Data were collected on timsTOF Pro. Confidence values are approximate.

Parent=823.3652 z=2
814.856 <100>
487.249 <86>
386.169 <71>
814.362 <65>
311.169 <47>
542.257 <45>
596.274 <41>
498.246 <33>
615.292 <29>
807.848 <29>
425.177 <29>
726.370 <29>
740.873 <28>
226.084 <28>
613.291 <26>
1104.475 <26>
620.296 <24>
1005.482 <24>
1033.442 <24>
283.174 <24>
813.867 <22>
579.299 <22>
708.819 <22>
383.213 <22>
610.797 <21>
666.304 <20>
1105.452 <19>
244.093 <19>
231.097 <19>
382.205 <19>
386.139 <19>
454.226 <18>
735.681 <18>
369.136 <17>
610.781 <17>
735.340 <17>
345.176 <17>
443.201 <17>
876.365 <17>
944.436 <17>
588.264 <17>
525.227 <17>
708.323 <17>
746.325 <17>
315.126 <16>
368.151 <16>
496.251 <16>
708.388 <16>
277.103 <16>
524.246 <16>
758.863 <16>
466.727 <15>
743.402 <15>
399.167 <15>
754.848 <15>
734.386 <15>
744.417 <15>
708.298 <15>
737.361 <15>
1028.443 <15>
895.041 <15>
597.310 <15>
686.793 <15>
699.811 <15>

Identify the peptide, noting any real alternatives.
QDAAGVASAEMRNNPD (99%)

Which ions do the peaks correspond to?
226.084 = b2-H2O+, 231.097 = y2+, 244.093 = b2+, 315.126 = b3+, 368.151 = b4-H2O+, 369.136 = b4-NH3+, 386.169 = b4+, 425.177 = b5-H2O+, 524.246 = b6-H2O+, 525.227 = b6-NH3+, 542.257 = b6+, 596.274 = b7-NH3+, 613.291 = b7+, 615.292 = y5+, 666.304 = y13++, 699.811 = b14-NH3++, 708.323 = b14++, 708.819 = b14++ M+1, 746.325 = y6+, 814.362 = parent-H2O++, 814.856 = parent-NH3++, 1033.442 = y9+, 1104.475 = y10+

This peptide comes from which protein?
Late embryogenesis abundant protein D-34-like (LOC101515330, A0A1S2XYX3, Cicer arietinum), residues 219 to 234.

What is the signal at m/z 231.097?
You are looking at y2+ at m/z 231.097, which corresponds to the last 2 residues (PD), charge 1+.

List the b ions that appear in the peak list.
b2, b3, b4, b6, b7 and b14.

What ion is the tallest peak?
m/z 814.856 is labelled parent-NH3++, which refers to the whole peptide after loss of ammonia.